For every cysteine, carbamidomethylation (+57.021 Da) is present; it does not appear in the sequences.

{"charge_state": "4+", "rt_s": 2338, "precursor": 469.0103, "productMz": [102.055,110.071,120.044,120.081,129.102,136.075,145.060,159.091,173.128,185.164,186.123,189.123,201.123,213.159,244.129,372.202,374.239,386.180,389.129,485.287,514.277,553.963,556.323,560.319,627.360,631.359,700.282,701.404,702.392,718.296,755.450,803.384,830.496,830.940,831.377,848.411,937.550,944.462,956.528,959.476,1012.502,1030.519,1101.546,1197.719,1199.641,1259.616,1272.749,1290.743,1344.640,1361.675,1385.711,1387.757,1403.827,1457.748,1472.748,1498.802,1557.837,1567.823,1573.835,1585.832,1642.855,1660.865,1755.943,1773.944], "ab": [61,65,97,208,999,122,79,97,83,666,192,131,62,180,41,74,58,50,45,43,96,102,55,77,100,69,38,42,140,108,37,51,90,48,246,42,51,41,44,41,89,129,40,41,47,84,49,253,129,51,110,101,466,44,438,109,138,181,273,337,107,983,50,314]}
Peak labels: y2 +IG (189.123), y4 +GK (374.239), y5 +W (560.319), y6 +A (631.359), y7 +A (702.392), y8 +K (830.496), y12 (1272.749), y13 +D (1387.757), y15 +GE (1573.835), y16 +S (1660.865), y16++ (830.940), y17 +L (1773.944), b2 +VL (213.159), y14-H2O (1498.802), y16-H2O (1642.855), y17-H2O (1755.943), a2 (185.164), WGK internal (372.202), AAWG internal (386.180), SGED internal (389.129), WGKI internal (485.287), immonium E (102.055), immonium W (159.091)
Best match: VLSGEDKSNIKAAWGKIG, 99%
Elemental formula: C83H137N23O26
Explained intensity: 40%
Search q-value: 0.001
Neutral mass: 1872.012 Da

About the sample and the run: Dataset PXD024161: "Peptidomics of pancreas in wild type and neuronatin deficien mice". The analysed material came from Mus musculus. Experimental condition: material: pancreas; extract: peptides, guanidine HCl extraction and solid phase extraction, reduced and alkylated. No protease was added before measurement. The data come from Q Exactive.